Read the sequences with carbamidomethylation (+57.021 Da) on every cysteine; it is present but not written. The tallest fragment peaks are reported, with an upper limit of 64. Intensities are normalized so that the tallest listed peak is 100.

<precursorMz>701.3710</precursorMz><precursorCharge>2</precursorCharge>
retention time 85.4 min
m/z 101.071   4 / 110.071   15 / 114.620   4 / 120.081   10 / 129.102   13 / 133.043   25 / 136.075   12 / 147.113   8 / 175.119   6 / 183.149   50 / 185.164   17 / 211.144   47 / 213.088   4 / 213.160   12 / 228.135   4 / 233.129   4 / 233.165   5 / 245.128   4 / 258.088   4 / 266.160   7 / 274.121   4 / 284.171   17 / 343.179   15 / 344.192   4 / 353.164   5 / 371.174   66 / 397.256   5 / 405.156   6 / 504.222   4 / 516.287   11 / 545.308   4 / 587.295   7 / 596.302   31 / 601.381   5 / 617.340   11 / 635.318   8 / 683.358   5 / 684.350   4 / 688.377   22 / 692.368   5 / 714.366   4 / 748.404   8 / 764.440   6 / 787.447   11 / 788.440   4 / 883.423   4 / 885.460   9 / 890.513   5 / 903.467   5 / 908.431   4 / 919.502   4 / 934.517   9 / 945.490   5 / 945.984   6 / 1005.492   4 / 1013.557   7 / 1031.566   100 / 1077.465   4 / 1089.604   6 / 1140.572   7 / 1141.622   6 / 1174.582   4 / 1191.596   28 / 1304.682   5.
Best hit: PLCPFVAGYIHK - secure
Modified residues: only the fixed ones
Chemical formula: C67H100N16O15S
Theoretical neutral mass: 1400.7275 Da
Precursor error: -0.0 ppm
Share of listed intensity explained: 76%
Bonds covered: 10 of 11
Specificity: one end was not made by the enzyme
Order not fixed by the main ion series: G8-Y9
Ions assigned: imm. H at 110.071, imm. F at 120.081, y1-H2O at 129.102, imm. C(cam) at 133.043, imm. Y at 136.075, y1 at 147.113, a2 at 183.149, b2 at 211.144, VAG internal at 228.135, PF internal at 245.128, CP internal at 258.088, y2-H2O at 266.160, LC internal at 274.121, y2 at 284.171, a3 at 343.179, b3-H2O at 353.164, b3 at 371.174, y3 at 397.256, CPF internal at 405.156, y9²⁺ at 516.287, y10²⁺ at 596.302, y5 at 617.340, PFVAGY internal at 635.318, y6 at 688.377, precursor-H2O²⁺ at 692.368, b6 at 714.366, y7 at 787.447, y8 at 934.517, b9 at 1005.492, y9 at 1031.566, y10 at 1191.596, y11 at 1304.682

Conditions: Pellets and lyophilized supernatants were lysed in SDS/TEAB, reduced with DTT, alkylated with IAA and trypsin-digested on S-Trap columns. 1D nanoLC-MS/MS ran on a 75 cm C18 column with a 140 min gradient on an Orbitrap Exploris 480, top-15 DDA. The digest was prepared with trypsin. Measured on Orbitrap Exploris 480 (HCD).